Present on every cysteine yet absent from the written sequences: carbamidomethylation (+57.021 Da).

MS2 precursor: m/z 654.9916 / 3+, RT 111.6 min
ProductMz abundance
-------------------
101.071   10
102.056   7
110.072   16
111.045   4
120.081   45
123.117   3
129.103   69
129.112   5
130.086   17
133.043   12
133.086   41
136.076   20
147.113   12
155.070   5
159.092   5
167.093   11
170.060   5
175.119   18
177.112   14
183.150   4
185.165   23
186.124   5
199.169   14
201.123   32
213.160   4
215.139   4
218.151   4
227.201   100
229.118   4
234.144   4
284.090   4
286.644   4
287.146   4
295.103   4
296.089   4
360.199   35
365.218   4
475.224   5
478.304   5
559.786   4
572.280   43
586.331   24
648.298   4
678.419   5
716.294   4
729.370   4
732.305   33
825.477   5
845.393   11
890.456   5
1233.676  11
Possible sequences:
* DLKKEDFELLCPDGQR: secure, 99%
Formula: C84H135N23O29S | Theoretical neutral mass: 1961.9517 Da | From protein: Serotransferrin (INHCA, A0A8C0TKF4) | Species: Canis lupus | Neutral mass: 1961.953 Da | Residues the ladder does not order: D1-L2, K3-D6, F7-L9, G14-Q15
Fragment ions: 175.119 is y1 | 360.199 is y3 | 475.224 is y4 | 572.280 is y5 | 286.644 is y5++ | 732.305 is y6 | 845.393 is y7 | 229.118 is b2 | 729.370 is b6 | 559.786 is b9++ | 201.123 is a2 | 101.071 is Imm-Q | 102.056 is Imm-E | 120.081 is Imm-F | 129.112 is Imm-R | 133.043 is Imm-C(cam)

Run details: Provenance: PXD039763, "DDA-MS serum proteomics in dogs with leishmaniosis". Sample species: Canis lupus familiaris. Conditions of this sample: material: serum; extract: SCX elution 100 mM NH4HCO3. Protease: trypsin. Instrument = Q Exactive.